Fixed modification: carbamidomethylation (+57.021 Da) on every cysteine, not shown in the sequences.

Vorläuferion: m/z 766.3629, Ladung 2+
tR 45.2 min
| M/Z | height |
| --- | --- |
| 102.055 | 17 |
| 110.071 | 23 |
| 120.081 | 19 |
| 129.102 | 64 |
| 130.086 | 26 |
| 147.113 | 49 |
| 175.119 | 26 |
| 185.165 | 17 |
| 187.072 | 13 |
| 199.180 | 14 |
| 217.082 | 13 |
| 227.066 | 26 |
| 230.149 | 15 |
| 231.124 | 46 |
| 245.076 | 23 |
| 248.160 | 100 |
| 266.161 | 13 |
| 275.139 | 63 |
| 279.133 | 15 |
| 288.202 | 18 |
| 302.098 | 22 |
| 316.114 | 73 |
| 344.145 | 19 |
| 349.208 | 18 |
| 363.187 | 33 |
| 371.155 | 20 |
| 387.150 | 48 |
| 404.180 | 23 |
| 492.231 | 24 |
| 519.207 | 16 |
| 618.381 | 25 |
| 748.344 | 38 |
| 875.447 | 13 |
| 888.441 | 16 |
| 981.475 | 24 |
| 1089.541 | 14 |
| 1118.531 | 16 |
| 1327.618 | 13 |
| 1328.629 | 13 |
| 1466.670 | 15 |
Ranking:
  EAEGKEEELQDVR, 0.90
Molecular formula: C62H102N18O27 | Precursor error: -3.2 ppm | Bonds covered: 3 of 12 | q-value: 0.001 | Source protein: Isoform 2 of GRIP1-associated protein 1 (GRIPAP1, Q4V328-2) | Location: 478-490
Annotated peaks: a1 at 102.055, y1 at 175.119, b4 at 387.150, y7 at 888.441

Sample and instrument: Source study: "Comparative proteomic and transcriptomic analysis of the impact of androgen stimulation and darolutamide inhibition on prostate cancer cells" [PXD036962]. The sample is from Homo sapiens. Conditions of this sample: strain: VCaP; material: prostate cancer cell line. Proteolytic enzyme: trypsin. Setup: Q Exactive Plus, HCD.